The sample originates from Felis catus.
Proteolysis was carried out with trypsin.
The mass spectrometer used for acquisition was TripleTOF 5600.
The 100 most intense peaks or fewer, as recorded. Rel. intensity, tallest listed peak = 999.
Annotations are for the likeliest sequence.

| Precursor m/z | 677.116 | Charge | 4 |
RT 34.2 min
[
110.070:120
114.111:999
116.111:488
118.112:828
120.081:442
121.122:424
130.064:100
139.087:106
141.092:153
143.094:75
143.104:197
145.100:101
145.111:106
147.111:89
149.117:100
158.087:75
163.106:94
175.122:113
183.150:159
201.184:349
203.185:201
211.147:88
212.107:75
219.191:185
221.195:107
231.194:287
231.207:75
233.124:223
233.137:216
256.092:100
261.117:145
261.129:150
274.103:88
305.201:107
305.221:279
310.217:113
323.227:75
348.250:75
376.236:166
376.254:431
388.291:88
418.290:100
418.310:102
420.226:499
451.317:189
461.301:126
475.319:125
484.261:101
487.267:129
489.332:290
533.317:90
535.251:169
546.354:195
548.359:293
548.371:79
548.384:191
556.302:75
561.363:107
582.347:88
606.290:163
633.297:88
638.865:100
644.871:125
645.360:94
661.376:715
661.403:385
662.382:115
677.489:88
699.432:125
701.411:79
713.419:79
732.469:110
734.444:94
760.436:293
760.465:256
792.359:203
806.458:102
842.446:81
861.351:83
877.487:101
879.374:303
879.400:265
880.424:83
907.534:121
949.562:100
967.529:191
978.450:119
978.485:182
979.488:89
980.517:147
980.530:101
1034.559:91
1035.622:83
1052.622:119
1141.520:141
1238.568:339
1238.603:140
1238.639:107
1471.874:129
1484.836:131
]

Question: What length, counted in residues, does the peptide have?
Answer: 20 residues long.

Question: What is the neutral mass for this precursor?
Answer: 2704.435 Da, which is the difference m/z − 1.00728 multiplied by 4.

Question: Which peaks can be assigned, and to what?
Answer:
175.12: y1
420.23: y4
535.25: y5
606.29: y6
792.36: y8
879.37: y9
978.45: y10
1141.52: y11
1238.57: y12
376.25: b1
489.33: b2
546.35: b3
661.38: b4
760.47: b5
907.53: b6
734.44: b8^2
348.25: a1
633.30: int. PYVSGE
114.11: tag reporter
116.11: tag reporter
118.11: tag reporter
121.12: tag reporter
662.38: b4 iso1

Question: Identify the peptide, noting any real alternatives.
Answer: [+304.2054]-AIGDVFQK[+304.2054]PYVSGEADSASR
Certainty: confident

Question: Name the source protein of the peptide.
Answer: PPM-type phosphatase domain-containing protein (PPM1F, A0ABI8A8B7), residues 327 to 346.

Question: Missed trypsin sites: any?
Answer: No missed cleavages.

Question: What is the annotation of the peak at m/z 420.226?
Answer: Ion y4 is the peak at m/z 420.226: the last 4 residues (SASR), charge 1+.